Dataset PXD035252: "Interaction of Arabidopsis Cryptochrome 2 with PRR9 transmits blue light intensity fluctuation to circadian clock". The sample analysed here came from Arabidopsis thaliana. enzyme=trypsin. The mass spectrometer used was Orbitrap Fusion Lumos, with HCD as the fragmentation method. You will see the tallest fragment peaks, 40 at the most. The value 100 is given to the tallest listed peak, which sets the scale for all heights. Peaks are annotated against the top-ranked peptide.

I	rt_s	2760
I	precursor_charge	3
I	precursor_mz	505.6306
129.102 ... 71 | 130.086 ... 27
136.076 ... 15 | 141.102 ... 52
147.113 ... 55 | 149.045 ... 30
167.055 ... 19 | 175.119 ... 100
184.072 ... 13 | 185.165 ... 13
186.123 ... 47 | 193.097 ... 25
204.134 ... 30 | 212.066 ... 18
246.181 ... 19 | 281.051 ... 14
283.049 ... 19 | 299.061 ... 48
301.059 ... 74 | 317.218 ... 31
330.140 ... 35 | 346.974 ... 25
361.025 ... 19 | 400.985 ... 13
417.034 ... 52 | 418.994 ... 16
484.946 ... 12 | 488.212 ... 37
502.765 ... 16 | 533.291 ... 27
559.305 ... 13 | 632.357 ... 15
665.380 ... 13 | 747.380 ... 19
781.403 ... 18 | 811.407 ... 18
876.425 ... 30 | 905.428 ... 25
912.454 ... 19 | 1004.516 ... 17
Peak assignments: y(1) 147.113 | y(2) 204.134 | y(3) 317.218 | y(5) 533.291 | y(6) 632.357 | y(7) 747.380 | y(8) 876.425 | y(9) 1004.516 | y(9)^2 502.765 | y(10)^2 559.305 | y(12)^2 665.380 | b(1) 186.123 | y(1)-H2O 129.102 | y(1)-NH3 130.086
Shortlist:
- [Carbamidomethyl]-KVILKEDVTDLGK, probability 0.85
Mods: carbamidomethylation on the N-terminus
Calculated mass: 1513.8716 Da
Mass error: -1.0 ppm
Intensity explained: 35%
Cleavages seen: 10 of 12